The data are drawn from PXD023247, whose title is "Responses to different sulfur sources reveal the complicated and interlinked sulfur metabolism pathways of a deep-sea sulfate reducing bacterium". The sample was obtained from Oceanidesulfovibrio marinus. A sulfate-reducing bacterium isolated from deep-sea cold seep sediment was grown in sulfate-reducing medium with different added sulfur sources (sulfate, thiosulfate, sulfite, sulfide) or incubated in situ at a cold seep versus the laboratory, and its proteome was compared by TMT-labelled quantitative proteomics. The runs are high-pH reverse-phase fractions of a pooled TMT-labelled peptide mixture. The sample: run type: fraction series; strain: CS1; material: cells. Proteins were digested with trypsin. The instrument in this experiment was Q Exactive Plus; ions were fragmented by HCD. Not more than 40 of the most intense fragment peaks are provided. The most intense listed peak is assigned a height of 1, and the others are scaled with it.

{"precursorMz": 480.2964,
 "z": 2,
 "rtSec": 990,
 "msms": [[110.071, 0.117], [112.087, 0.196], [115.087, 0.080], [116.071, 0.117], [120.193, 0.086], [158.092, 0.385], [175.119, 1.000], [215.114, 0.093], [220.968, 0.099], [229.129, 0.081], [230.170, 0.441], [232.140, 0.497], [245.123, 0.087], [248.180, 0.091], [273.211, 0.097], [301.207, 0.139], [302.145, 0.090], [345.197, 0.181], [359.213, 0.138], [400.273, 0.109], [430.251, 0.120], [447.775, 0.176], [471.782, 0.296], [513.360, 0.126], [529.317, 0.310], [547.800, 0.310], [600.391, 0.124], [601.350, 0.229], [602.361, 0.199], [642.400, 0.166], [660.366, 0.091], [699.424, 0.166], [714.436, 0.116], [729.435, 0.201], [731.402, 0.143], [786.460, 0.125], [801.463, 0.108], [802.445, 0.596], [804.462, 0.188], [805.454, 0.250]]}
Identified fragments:
mz,ion
175.12,y1+ +R
601.35,b4+
714.44,b5+ +L
158.09,y1-NH3+
229.13,y2-NH3+
471.78,parent-NH3++
112.09,Imm-R-NH3
230.17,intact tag
Proposed peptide: [+229.1629]-SAVNLAR [likely]; or [+229.1629]-SLAVNAR [long shot]
The evidence is split between these peptides.
Measured neutral mass: 958.578 Da